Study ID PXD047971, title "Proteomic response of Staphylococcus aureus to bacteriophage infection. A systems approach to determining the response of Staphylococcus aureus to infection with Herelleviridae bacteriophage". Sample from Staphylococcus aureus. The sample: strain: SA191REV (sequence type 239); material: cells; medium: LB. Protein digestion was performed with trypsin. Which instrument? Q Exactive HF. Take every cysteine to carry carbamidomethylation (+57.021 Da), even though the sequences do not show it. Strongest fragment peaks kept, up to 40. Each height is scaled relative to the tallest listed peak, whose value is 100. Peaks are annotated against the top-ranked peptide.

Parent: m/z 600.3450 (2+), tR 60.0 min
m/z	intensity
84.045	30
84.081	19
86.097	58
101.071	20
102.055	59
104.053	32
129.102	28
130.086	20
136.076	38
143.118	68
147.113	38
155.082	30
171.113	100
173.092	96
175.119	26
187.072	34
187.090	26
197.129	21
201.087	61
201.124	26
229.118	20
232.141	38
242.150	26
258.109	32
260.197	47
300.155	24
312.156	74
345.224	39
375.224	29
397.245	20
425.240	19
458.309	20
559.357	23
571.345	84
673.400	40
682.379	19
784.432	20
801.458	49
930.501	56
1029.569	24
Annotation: 171.113 b2+; 143.118 a2+; 102.055 E immonium; 86.097 L/I immonium; 930.501 y8+; 801.458 y7+; 673.400 y6+; 345.224 y3+; 232.141 y2+; 84.045 E-H2O immonium; 175.119 y1+; 300.155 internal AVE; 1029.569 y9+; 559.357 y5+; 101.071 Q immonium; 784.432 y7-NH3+; 458.309 y4+
Proposed peptide: VAVEQNTILGR (prob. 90%)
Mods: none; Formula: C51H90N16O17; Calculated monoisotopic mass: 1198.6670 Da; Error: +7.0 ppm; Matched intensity: 45%; Bonds covered: 9 of 10; Protein match: Chaperone protein DnaJ (dnaJ, P45555); Residues: 175-185; Protein's organism: Staphylococcus aureus; Specificity: one end was not made by the enzyme